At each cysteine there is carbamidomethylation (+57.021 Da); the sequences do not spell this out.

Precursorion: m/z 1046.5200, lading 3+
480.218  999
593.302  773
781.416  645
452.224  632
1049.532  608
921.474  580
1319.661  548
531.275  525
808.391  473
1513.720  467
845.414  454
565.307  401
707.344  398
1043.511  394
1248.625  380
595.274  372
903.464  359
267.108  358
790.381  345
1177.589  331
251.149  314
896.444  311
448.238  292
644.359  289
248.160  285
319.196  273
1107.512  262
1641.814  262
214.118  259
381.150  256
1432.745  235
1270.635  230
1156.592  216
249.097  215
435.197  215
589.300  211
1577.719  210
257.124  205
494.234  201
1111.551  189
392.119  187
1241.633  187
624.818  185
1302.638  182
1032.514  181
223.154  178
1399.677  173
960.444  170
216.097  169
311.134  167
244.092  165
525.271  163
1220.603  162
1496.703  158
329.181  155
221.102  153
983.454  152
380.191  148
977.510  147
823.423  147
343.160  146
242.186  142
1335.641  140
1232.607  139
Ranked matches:
* VNEHLNTLQQAAIKNENLFDHLM[+15.9949]EATK, 0.99
Elemental formula: C135H217N39O45S; Theoretical neutral mass: 3136.5611 Da; Error: -7.3 ppm; Intensity explained: 89%; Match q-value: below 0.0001; Organism: Flavobacterium johnsoniae
Annotation:
480.218  999 = b4
593.302  773 = b5
781.416  645 = y7-CH4SO
452.224  632 = a4
1049.532  608 = b9
921.474  580 = b8
1319.661  548 = b12
531.275  525 = y5-CH4SO
808.391  473 = b7
1513.720  467 = y13-CH4SO
845.414  454 = y7
565.307  401 = a5
707.344  398 = b6
1043.511  394 = y9-CH4SO
1248.625  380 = b11
595.274  372 = y5
903.464  359 = b8-H2O
267.108  358 = internal EH
790.381  345 = b7-H2O
1177.589  331 = b10
251.149  314 = internal HL
896.444  311 = y8-CH4SO
448.238  292 = y4
644.359  289 = y6-CH4SO
248.160  285 = y2
319.196  273 = y3
1107.512  262 = y9
1641.814  262 = y14-CH4SO
214.118  259 = b2
381.150  256 = internal NEH
1432.745  235 = b13
1270.635  230 = y11-CH4SO
1156.592  216 = y20-H2O^2
249.097  215 = internal EH-H2O
435.197  215 = ?
589.300  211 = b10^2
1577.719  210 = y13
257.124  205 = internal QQ
494.234  201 = internal NEHL
1111.551  189 = ?
392.119  187 = ?
1241.633  187 = ?
624.818  185 = b11^2
1302.638  182 = b12-NH3
1032.514  181 = b9-NH3
223.154  178 = internal HL-CO
1399.677  173 = y12-CH4SO
960.444  170 = y8
216.097  169 = internal NT
311.134  167 = ?
244.092  165 = internal NE
525.271  163 = b9^2
1220.603  162 = y10
1496.703  158 = ?
329.181  155 = internal LNT
221.102  153 = ?
983.454  152 = ?
380.191  148 = internal EHL
977.510  147 = ?
823.423  147 = ?
343.160  146 = b3
242.186  142 = internal IK
1335.641  140 = ?
1232.607  139 = ?

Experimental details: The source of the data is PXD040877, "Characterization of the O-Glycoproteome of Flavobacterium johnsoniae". The sample originates from Flavobacterium johnsoniae UW101. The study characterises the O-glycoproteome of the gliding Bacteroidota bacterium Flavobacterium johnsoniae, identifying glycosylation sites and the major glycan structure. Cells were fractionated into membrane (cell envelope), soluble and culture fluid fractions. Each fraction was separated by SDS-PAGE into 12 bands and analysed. The sample: strain: UW101; material: soluble fraction; extract: SDS-PAGE gel bands, trypsin digest. Enzyme: trypsin. MS used: Orbitrap Fusion Lumos.